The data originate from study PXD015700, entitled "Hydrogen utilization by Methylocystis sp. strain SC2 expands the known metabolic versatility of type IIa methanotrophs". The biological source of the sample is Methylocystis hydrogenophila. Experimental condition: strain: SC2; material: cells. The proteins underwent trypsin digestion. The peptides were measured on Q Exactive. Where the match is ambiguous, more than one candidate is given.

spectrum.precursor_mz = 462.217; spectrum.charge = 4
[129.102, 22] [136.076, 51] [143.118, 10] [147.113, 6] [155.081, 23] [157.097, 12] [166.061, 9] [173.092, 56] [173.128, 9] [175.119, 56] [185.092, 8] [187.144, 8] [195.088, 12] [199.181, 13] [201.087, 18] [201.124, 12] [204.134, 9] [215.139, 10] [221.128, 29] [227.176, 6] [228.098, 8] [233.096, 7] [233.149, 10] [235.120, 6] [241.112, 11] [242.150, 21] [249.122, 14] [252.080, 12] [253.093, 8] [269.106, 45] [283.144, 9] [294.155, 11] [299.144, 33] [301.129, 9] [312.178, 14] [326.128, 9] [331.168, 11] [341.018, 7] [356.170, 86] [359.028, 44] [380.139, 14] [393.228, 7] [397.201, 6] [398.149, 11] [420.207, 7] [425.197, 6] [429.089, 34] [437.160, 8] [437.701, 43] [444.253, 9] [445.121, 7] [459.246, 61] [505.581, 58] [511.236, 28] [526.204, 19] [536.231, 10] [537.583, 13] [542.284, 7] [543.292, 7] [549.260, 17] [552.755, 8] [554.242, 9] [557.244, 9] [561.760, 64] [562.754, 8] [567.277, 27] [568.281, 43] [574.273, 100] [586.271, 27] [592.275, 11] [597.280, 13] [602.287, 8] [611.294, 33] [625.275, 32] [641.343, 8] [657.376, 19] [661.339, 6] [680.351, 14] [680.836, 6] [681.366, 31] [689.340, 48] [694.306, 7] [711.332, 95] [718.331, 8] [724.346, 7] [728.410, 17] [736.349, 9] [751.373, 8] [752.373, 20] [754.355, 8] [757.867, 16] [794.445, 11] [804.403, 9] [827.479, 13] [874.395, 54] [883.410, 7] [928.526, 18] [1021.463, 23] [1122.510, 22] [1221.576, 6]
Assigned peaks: {"y1 +R": 175.119, "y2 +H": 312.178, "y3 +F": 459.246, "y4 +D": 574.273, "y5 +H": 711.332, "y5^2": 356.170, "y6 +Y": 874.395, "y6^2": 437.701, "y7 +F": 1021.463, "y7^2": 511.236, "y8 +T": 1122.510, "y8^2": 561.760, "y9 +V": 1221.576, "y9^2": 611.294, "y11^2 +GV": 689.340, "y12^2 +H": 757.867, "y12^3": 505.581, "y13^3 +M": 549.260, "y14^3 +E": 592.275, "b2 +AE": 201.087, "b5 +MHG": 526.204, "b6 +V": 625.275, "b7 +V": 724.346, "b12^2": 694.306, "y4-NH3": 557.244, "y8-H2O^2": 552.755, "y9-H2O^2": 602.287, "a2": 173.092, "a6": 597.280, "internal-GV-CO": 129.102, "internal-GV": 157.097, "internal-VT-CO": 173.128, "internal-HG": 195.088, "internal-VT": 201.124, "internal-TF-CO": 221.128, "internal-MH-CO": 241.112, "internal-TF": 249.122, "internal-HD": 253.093, "internal-MH": 269.106, "internal-HGV": 294.155, "internal-YH": 301.129, "internal-MHG": 326.128, "internal-EMH-H2O": 380.139, "internal-EMH": 398.149, "internal-MHGV": 425.197, "immonium Y": 136.076}
First choice: AEMHGVVTFYHDFHR
Estimated confidence: near certain, 99%
Mods: none; Calculated monoisotopic mass: 1844.8417 Da; Explained intensity: 65%; Bond coverage: 14 of 14; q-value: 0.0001